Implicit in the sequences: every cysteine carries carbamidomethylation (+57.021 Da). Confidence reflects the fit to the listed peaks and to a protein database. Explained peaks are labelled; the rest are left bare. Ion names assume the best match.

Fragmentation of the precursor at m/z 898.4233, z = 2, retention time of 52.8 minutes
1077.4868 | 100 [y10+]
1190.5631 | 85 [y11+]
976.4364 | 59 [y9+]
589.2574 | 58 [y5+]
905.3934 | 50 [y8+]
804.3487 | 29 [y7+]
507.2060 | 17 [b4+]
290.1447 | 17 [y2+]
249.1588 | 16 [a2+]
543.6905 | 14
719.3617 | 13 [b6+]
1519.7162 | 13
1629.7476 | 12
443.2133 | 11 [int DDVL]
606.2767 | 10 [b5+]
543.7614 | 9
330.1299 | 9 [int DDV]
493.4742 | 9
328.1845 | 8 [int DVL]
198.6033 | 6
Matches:
* LYDDVLTATSQPSDDR, 99%
Error: +2.7 ppm; Matched intensity: 88%; Bonds covered: 8 of 15; Protein: Cleavage and polyadenylation specificity factor subunit 7 (CPSF7, Q8N684); Measured neutral mass: 1794.832 Da; Order not shown by the fragments: L1-D4, S10-Q11, P12-D14, D15-R16

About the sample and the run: organism=Homo sapiens. Conditions of this sample: material: exosomes (extracellular vesicles) from AML blasts; clinical group: acute myeloid leukemia; method: LC-MS/MS, Q Exactive. Fragmented by HCD.